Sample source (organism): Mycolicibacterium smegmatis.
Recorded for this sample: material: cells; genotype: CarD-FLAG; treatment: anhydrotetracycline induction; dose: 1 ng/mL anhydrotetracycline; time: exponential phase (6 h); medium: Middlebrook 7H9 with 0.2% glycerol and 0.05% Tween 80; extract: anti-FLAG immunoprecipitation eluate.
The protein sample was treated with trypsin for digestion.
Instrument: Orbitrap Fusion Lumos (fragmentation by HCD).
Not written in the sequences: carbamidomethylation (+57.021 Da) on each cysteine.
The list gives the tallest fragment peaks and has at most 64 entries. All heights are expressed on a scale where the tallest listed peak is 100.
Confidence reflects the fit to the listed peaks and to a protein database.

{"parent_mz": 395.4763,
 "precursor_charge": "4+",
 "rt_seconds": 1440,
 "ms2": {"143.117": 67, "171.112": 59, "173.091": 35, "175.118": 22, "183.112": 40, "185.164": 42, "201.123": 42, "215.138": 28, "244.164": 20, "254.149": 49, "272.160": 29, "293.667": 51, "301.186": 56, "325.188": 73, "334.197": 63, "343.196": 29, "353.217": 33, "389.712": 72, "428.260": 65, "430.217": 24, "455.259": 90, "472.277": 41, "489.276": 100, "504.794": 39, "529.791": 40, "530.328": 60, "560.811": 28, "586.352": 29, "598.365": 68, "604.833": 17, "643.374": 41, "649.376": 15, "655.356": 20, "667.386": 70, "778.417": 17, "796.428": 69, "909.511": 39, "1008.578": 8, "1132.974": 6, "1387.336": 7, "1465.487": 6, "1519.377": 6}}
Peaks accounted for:
244.164: y2
301.186: y3
530.328: y5
667.386: y6
334.197: y6^2+
796.428: y7
909.511: y8
455.259: y8^2+
1008.578: y9
504.794: y9^2+
604.833: y11^2+
655.356: y12^2+
171.112: b2
649.376: y6-H2O
325.188: y6-H2O^2+
778.417: y7-H2O
389.712: y7-H2O^2+
353.217: b4-H2O
143.117: a2
173.091: int(TA)
183.112: int(VT-H2O)
201.123: int(VT)
254.149: int(AVT-H2O)
272.160: int(AVT)
343.196: int(AVTA)
Call: VAVTAEVLEHTKGPK
How sure: almost certain, 99%
Other candidates: none found
Mods: none | Chemical formula: C70H119N19O22 | Theoretical neutral mass: 1577.8777 Da | Mass error: -1.0 ppm | Intensity explained: 65% | Protein's organism: Mycolicibacterium smegmatis | Precursor neutral mass: 1577.876 Da